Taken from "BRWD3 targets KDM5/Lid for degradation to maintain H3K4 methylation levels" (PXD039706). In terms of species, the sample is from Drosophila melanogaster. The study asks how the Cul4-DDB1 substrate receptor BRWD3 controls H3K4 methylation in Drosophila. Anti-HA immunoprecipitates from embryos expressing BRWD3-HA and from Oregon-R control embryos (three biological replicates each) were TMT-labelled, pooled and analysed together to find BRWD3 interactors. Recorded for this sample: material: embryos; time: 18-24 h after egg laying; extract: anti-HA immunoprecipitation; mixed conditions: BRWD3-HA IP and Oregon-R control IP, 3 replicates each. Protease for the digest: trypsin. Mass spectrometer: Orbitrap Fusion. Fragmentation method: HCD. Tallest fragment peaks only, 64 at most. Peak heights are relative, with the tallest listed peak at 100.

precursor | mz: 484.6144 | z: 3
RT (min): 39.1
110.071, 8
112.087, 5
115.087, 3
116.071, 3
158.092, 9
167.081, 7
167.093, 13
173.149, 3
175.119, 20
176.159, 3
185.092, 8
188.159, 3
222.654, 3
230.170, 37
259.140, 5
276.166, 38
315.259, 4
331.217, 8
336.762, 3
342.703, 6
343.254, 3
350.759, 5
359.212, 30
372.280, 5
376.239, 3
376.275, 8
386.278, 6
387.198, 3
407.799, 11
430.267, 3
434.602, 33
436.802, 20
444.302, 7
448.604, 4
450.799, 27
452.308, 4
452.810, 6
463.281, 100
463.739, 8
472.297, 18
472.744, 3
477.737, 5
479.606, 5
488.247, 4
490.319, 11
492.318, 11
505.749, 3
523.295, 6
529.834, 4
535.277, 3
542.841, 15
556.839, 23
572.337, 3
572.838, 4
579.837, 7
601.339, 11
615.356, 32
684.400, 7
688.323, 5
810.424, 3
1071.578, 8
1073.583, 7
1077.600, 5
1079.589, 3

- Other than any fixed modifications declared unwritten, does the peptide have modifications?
  Yes, report a TMT 6/10/11-plex tag on the N-terminus, a TMT 6/10/11-plex tag on K2 and oxidation on M5.

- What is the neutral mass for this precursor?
  Computed: 1450.821 Da. Method: (m/z − 1.00728) × 3.

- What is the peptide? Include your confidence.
  1. [TMT6plex]-LK[TMT6plex]AEM[Oxidation]ETR: firm

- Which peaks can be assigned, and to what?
  112.09,imm R-17
158.09,y(1)-17
175.12,y(1)
230.17,cleaved tag
259.14,y(2)-17
276.17,y(2)
315.26,a(1)
343.25,b(1)
350.76,b(2)^2+
386.28,b(3)^2+
387.20,y(3)-18
450.80,b(4)^2+
463.28,prec-64^3+
488.25,y(4)-64
579.84,b(6)-18^2+
688.32,y(6)-64

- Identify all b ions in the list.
  b1, b2, b3 and b4.

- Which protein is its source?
  Myosin heavy chain 95F (jar, Q01989), residues 955 to 962.

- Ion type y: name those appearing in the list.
  y1 and y2.

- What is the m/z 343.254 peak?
  Peak m/z 343.254 -> b(1): the first residue (L), charge 1+.